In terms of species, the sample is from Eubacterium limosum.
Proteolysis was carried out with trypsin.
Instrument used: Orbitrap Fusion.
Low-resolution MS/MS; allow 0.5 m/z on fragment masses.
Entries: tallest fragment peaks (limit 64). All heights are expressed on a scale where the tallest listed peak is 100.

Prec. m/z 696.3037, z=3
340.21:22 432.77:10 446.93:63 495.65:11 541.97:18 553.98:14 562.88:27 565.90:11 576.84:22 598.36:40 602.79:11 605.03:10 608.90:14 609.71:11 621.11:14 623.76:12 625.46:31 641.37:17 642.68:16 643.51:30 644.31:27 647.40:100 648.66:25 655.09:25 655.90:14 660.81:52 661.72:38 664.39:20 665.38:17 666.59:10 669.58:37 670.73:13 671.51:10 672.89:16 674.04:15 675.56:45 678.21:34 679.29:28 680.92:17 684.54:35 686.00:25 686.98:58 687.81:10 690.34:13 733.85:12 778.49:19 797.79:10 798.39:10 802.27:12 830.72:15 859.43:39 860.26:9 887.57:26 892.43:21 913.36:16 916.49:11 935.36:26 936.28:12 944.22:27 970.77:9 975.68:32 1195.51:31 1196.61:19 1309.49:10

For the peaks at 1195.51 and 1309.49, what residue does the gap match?
The step is 113.98; asparagine (N) has residue mass 114.04 and matches it.

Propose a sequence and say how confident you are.
HC(cam)MIHVNPYGQEKTEDE
Probability correct: 99%

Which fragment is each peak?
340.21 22 b5^2
432.77 10 ?
446.93 63 b7^2 or b11^3
495.65 11 b8^2
541.97 18 ?
553.98 14 ?
562.88 27 ?
565.90 11 ?
576.84 22 b9^2
598.36 40 y10^2
602.79 11 ?
605.03 10 ?
608.90 14 ?
609.71 11 ?
621.11 14 y5
623.76 12 ?
625.46 31 ?
641.37 17 ?
642.68 16 ?
643.51 30 ?
644.31 27 ?
647.40 100 b16^3
648.66 25 ?
655.09 25 ?
655.90 14 ?
660.81 52 ?
661.72 38 ?
664.39 20 ?
665.38 17 ?
666.59 10 ?
669.58 37 b11^2
670.73 13 ?
671.51 10 ?
672.89 16 ?
674.04 15 ?
675.56 45 ?
678.21 34 ?
679.29 28 ?
680.92 17 ?
684.54 35 ?
686.00 25 ?
686.98 58 ?
687.81 10 ?
690.34 13 parent-H2O^3
733.85 12 b12^2
778.49 19 b6
797.79 10 b13^2
798.39 10 ?
802.27 12 ?
830.72 15 ?
859.43 39 ?
860.26 9 ?
887.57 26 ?
892.43 21 b7
913.36 16 b15^2
916.49 11 ?
935.36 26 y8
936.28 12 y8 iso1
944.22 27 ?
970.77 9 b16^2
975.68 32 y16^2
1195.51 31 y10
1196.61 19 y10 iso1
1309.49 10 y11